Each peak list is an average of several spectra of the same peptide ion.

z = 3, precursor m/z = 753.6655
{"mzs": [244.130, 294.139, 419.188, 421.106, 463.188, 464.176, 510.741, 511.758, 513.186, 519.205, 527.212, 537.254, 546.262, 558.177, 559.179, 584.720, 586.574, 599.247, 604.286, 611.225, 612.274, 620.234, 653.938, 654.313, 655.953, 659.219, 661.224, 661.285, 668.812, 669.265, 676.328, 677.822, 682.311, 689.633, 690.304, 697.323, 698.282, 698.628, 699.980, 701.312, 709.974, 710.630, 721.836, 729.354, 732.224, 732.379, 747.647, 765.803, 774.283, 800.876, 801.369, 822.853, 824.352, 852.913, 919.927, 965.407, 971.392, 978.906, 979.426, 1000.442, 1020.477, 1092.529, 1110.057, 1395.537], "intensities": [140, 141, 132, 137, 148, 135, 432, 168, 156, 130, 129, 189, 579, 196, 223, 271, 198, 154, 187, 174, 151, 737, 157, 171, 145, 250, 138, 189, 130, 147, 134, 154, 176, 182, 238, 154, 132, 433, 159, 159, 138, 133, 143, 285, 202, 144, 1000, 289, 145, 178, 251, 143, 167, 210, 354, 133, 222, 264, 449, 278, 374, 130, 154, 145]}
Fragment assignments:
421.106	b3
510.741	y9^2
527.212	b9^2
546.262	y10^2
558.177	b4
584.720	b10^2
599.247	y5-NH3
611.225	b11-H2O^2
620.234	b11^2
659.219	b5
709.974	y19^3
721.836	y13^2
729.354	y6
747.647	precursor-H2O^3
765.803	b14^2
800.876	y15^2
801.369	y15^2 M+1
919.927	y17^2
978.906	b18^2
1020.477	y9
ID: MEC[+57.0215]HTGTHVDAPGHINQAHF
ID confidence: strong, 90%
PTMs: carbamidomethylation on C3
Bonds covered: 10 of 19
Order not shown by the fragments: E2-C3, G6-T7, H8-V9, P12-H14, I15-A18, H19-F20

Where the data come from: The sample was taken from Zea mays. The experiment used CID for fragmentation.